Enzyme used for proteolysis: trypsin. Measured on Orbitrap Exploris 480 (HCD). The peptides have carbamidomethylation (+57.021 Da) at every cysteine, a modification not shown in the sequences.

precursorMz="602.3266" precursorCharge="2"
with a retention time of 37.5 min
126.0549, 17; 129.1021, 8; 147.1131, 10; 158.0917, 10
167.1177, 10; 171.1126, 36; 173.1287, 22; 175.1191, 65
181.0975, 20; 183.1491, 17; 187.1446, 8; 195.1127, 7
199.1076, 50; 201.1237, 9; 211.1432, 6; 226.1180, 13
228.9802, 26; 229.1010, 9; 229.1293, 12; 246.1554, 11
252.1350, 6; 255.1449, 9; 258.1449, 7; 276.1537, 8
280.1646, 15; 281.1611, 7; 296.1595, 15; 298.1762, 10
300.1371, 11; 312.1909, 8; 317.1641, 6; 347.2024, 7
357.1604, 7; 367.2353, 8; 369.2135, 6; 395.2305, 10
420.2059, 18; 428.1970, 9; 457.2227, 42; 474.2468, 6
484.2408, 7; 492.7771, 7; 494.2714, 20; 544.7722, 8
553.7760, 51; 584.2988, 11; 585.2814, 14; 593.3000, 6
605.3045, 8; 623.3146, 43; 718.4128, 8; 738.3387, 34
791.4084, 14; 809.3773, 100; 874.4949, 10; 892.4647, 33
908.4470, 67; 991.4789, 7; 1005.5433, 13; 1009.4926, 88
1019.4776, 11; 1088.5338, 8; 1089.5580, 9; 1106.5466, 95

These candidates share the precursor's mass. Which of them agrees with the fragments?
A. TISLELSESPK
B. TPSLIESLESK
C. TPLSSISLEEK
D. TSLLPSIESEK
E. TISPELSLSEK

Pick C, TPLSSISLEEK. The number of matched b and y ions is 1 for A, 3 for B, 7 for C, 3 for D and 2 for E.

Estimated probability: 98%
Peak assignments: 199.1076 is b2 | 171.1126 is a2 | 892.4647 is y8 | 181.0975 is b2-H2O | 494.2714 is y9-H2O++ | 1005.5433 is y9 | 147.1131 is y1 | 605.3045 is y5 | 312.1909 is b3 | 276.1537 is y2 | 129.1021 is y1-H2O | 258.1449 is y2-H2O